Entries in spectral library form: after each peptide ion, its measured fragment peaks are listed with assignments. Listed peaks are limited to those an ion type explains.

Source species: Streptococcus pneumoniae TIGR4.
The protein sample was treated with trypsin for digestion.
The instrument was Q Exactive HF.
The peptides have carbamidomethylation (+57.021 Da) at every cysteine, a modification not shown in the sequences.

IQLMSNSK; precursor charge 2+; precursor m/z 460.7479
    <84.081, 151> [imm(K-NH3)]
    <86.097, 999> [imm(L/I)]
    <129.102, 408> [y_1-H2O]
    <147.111, 112> [y_1]
    <242.150, 221> [b_2]
    <395.198, 92> [y_7-H2O 2+]
    <435.222, 254> [y_4]
    <566.261, 90> [y_5]
    <679.337, 175> [y_6]
Estimated confidence: high, 99%

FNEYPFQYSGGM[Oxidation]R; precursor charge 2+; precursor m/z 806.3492
    <120.081, 514> [imm(F)]
    <136.076, 90> [imm(Y)]
    <216.096, 25> [int NE-CO]
    <226.081, 54> [int NE-H2O]
    <234.125, 53> [a_2]
    <244.093, 130> [int NE]
    <245.090, 216> [b_2-NH3]
    <262.118, 603> [b_2]
    <276.132, 17> [int FQ]
    <363.165, 47> [a_3]
    <373.188, 110> [int PFQ]
    <374.131, 146> [b_3-NH3]
    <389.143, 36> [int NEY-H2O]
    <391.161, 337> [b_3]
    <407.158, 54> [int NEY]
    <436.194, 25> [y_4]
    <459.232, 85> [y_5-CH4SO]
    <523.224, 70> [y_5]
    <526.226, 19> [int FQYS]
    <529.740, 20> [y_9 2+]
    <536.246, 26> [int YPFQ]
    <537.206, 18> [b_4-NH3]
    <611.270, 16> [y_10 2+]
    <622.292, 121> [y_6-CH4SO]
    <686.300, 83> [y_6]
    <750.352, 100> [y_7-CH4SO]
    <797.323, 17> [y_7-NH3]
    <814.362, 64> [y_7]
    <897.416, 75> [y_8-CH4SO]
    <961.422, 56> [y_8]
    <994.476, 999> [y_9-CH4SO]
    <1058.474, 272> [y_9]
    <1221.523, 30> [y_10]
Estimated confidence: high, 99%

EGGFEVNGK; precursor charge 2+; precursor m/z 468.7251
    <102.056, 84> [a_1]
    <120.082, 999> [imm(F)]
    <129.103, 118> [y_1-H2O]
    <130.086, 36> [y_1-NH3]
    <147.113, 71> [y_1]
    <159.076, 32> [a_2]
    <169.061, 159> [b_2-H2O]
    <186.125, 44> [y_2-H2O]
    <187.074, 31> [b_2]
    <204.135, 222> [y_2]
    <249.125, 41> [int FE-CO]
    <277.120, 60> [int FE]
    <301.151, 109> [y_3-NH3]
    <318.176, 295> [y_3]
    <334.139, 36> [int GFE]
    <338.172, 29> [y_6-H2O 2+]
    <373.151, 42> [b_4-H2O]
    <400.224, 51> [y_4-NH3]
    <417.243, 218> [y_4]
    <528.278, 94> [y_5-H2O]
    <529.267, 48> [y_5-NH3]
    <546.285, 168> [y_5]
Estimated confidence: high, 99%

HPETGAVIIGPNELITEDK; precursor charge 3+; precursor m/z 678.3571
    <212.103, 175> [int PN]
    <235.120, 370> [b_2]
    <262.140, 239> [y_2]
    <341.143, 244> [int PNE]
    <346.146, 189> [b_3-H2O]
    <373.170, 101> [y_3-H2O]
    <391.179, 86> [y_3]
    <492.231, 478> [y_4]
    <575.259, 145> [b_6-H2O]
    <593.262, 256> [b_6]
    <605.307, 215> [y_5]
    <674.321, 283> [b_7-H2O]
    <692.340, 999> [b_7]
    <718.400, 174> [y_6]
    <787.399, 176> [b_8-H2O]
    <805.427, 629> [b_8]
    <1058.531, 303> [y_9]
    <1115.538, 320> [y_10]
Estimated confidence: high, 99%